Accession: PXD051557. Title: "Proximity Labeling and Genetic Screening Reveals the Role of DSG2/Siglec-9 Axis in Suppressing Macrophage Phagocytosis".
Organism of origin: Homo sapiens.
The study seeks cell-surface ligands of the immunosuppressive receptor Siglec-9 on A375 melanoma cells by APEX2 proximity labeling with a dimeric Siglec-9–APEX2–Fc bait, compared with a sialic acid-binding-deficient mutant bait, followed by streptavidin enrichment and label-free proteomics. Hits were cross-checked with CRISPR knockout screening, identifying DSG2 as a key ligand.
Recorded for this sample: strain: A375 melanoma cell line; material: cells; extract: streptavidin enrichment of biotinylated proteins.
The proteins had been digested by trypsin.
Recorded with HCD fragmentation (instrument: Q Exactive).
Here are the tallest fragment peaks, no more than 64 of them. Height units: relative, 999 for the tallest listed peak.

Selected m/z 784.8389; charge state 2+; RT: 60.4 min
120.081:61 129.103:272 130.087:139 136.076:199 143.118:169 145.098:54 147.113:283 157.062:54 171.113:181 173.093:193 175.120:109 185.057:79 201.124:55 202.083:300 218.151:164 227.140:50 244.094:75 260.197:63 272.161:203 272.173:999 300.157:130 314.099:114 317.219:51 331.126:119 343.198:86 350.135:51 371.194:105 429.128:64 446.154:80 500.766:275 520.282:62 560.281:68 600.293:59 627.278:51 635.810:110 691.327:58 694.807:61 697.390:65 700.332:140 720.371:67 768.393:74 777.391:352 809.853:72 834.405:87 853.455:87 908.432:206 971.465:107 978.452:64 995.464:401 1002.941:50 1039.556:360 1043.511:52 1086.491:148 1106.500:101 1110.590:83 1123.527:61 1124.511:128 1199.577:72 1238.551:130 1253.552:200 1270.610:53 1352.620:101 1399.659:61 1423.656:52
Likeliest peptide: SNEDQSMGNW[Dioxidation]QIK
Assignment confidence: probable, 85%
Modified residues: dioxidation on W10
Elemental formula: C63H97N19O26S
Monoisotopic mass: 1567.6573 Da
Mass error: +3.8 ppm
Intensity explained: 33%
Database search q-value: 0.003
Protein: Prelamin-A/C (LMNA, P02545)
Taxon: Homo sapiens
Precursor neutral mass: 1567.663 Da
Order taken from the database: S1-N2, N9-Q11
Fragment ions: 129.10 y1-H2O, 130.09 y1-NH3, 147.11 y1, 185.06 b2-NH3, 202.08 b2, 260.20 y2, 314.10 b3-NH3, 331.13 b3, 429.13 b4-NH3, 446.15 b4, 720.37 y5, 777.39 y6, 908.43 y7, 995.46 y8, 1106.50 y9-NH3, 1123.53 y9, 1238.55 y10